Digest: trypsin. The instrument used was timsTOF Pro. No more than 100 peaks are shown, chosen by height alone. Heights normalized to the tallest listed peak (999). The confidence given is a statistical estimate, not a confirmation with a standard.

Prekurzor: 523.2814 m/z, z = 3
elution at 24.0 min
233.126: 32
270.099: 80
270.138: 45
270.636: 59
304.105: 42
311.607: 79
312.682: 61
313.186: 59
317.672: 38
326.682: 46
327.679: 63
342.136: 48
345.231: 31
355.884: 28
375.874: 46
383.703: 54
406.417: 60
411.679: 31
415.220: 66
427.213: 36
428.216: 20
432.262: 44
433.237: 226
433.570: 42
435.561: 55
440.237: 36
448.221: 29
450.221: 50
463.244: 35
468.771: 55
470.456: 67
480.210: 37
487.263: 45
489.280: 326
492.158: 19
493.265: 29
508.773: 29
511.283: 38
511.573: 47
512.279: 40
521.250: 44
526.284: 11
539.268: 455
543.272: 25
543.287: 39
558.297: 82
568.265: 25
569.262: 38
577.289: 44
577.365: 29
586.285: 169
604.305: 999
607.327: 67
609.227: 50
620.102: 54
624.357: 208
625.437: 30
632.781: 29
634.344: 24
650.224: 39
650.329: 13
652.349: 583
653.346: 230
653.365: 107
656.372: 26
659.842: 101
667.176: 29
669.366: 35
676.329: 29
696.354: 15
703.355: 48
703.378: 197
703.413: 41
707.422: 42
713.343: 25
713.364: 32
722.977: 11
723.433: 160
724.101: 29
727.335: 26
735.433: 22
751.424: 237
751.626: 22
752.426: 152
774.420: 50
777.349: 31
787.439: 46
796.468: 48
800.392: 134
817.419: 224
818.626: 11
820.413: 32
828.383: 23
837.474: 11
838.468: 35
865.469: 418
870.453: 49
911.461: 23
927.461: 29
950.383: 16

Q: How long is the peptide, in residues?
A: 15 residues.

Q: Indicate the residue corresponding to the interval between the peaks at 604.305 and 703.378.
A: Observed 99.073, residue mass 99.068, matched to valine (V).

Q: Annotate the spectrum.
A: 345.231 (y3 +IGR), 432.262 (y4 +S), 489.280 (y5 +G), 604.305 (y6 +N[+0.9840]), 703.378 (y7 +V), 817.419 (y8 +N), 539.268 (b5), 270.138 (b5^2), 652.349 (b6 +L), 326.682 (b6^2), 751.424 (b7 +V), 865.469 (b8 +N), 433.237 (b8^2), 800.392 (y8-17), 450.221 (b4-18), 521.250 (b5-18), 634.344 (b6-18), 317.672 (b6-18^2), 659.842 (b13-18^2), 624.357 (a6), 723.433 (a7), 837.474 (a8), 313.186 (int(VNV)), 428.216 (int(VNVN[+0.9840])), 752.426 (b7 isotope)

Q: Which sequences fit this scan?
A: RHSSALVNVN[+0.9840]GSIGR
ID confidence: almost certain

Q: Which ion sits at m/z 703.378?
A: m/z 703.378 corresponds to y7, i.e. the last 7 residues (VNGSIGR), charge 1+.

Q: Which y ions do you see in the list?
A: y3, y4, y5, y6, y7 and y8.